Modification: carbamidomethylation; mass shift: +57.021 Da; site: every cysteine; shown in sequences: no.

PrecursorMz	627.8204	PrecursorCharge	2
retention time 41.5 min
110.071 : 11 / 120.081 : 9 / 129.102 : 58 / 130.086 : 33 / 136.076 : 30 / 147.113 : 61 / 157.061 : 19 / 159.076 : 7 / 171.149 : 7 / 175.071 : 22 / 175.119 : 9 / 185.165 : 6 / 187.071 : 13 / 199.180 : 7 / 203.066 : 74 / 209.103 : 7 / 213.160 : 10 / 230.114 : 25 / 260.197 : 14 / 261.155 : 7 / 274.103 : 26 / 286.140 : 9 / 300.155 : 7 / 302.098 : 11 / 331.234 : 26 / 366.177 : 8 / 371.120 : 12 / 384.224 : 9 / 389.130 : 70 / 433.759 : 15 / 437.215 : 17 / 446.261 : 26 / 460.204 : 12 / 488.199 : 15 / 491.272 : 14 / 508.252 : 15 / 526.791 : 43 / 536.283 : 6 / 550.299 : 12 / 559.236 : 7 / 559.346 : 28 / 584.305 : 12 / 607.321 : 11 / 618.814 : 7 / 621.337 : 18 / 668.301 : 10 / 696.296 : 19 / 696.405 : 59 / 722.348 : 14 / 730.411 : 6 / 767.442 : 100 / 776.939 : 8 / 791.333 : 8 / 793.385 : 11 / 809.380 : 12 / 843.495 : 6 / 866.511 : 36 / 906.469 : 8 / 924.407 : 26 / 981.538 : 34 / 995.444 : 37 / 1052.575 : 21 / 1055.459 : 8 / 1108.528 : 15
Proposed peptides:
- SDADVAHIDALK, very strong, 99%
Calculated mass: 1253.6252 Da; Precursor mass error: +0.8 ppm; Explained intensity: 80%; Cleavages seen: 11 of 11; Protein's organism: Sulfurospirillum multivorans; Observed mass: 1253.626 Da; Termini: one end was not made by the enzyme
Peak identities: y7+ = 767.442 | b2+ = 203.066 | b4+ = 389.130 | y1+ = 147.113 | y6+ = 696.405 | y1-H2O+ = 129.102 | y10++ = 526.791 | b10+ = 995.444 | y8+ = 866.511 | y9+ = 981.538 | y1-NH3+ = 130.086 | y5+ = 559.346 | y4+ = 446.261 | y3+ = 331.234 | b3+ = 274.103 | b9+ = 924.407 | a2+ = 175.071 | y10+ = 1052.575 | b7+ = 696.296 | internal-AHID = 437.215 | b11+ = 1108.528 | y8++ = 433.759 | b5+ = 488.199 | y9++ = 491.272 | y2+ = 260.197 | internal-DA = 187.071 | a5+ = 460.204 | y11++ = 584.305 | b4-H2O+ = 371.120 | b8+ = 809.380 | imm H = 110.071 | internal-DAD = 302.098 | a7+ = 668.301 | y7++ = 384.224 | internal-ADV = 286.140 | internal-HID = 366.177 | internal-DA-CO = 159.076 | b6+ = 559.236 | internal-IDA = 300.155 | prec-H2O++ = 618.814 | internal-AH = 209.103

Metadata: Organisms in this study: Sulfurospirillum multivorans and Sulfurospirillum cavolei NBRC 109482. Experimental condition: material: cells; extract: crude extract, short SDS gel cleanup. Cleavage enzyme: trypsin. Fragmentation by HCD; spectra measured on Orbitrap Fusion.